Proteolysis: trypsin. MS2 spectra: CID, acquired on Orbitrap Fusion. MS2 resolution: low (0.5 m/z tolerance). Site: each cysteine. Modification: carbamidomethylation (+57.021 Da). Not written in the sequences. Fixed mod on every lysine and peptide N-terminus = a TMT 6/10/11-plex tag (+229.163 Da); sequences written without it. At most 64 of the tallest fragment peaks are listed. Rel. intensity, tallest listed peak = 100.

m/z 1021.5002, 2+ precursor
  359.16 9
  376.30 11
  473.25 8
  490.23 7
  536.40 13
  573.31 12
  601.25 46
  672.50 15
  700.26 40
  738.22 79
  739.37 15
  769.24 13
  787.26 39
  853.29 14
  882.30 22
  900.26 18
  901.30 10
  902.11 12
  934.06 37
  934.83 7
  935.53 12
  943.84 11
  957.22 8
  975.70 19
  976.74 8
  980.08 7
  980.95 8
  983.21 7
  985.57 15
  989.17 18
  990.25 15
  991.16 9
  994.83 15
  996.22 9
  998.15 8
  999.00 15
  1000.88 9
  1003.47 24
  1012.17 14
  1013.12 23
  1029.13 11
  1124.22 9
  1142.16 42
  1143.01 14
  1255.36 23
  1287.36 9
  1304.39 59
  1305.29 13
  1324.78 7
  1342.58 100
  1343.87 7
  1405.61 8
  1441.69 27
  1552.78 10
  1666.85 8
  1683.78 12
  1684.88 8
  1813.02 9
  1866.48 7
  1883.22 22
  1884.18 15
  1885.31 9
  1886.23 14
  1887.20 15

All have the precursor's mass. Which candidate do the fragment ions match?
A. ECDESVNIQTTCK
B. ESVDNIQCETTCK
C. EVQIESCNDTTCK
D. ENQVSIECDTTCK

Candidate D. Count of matched b and y ions: 9 for A, 8 for B, 11 for C and 20 for D.

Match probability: 99%
Explained peaks: 376.30 y1; 738.22 y4; 853.29 y5; 1142.16 y7; 1255.36 y8; 1342.58 y9; 1441.69 y10; 1683.78 y12; 473.25 b2; 601.25 b3; 700.26 b4; 787.26 b5; 900.26 b6; 1029.13 b7; 1304.39 b9; 1405.61 b10; 996.22 y6-17; 1124.22 y7-18; 769.24 b5-18; 882.30 b6-18; 1287.36 b9-17; 573.31 a3; 359.16 b1 or y1-17; 739.37 y4 iso1; 901.30 b6 iso1; 1143.01 y7 iso1; 1305.29 b9 iso1; 1684.88 y12 iso1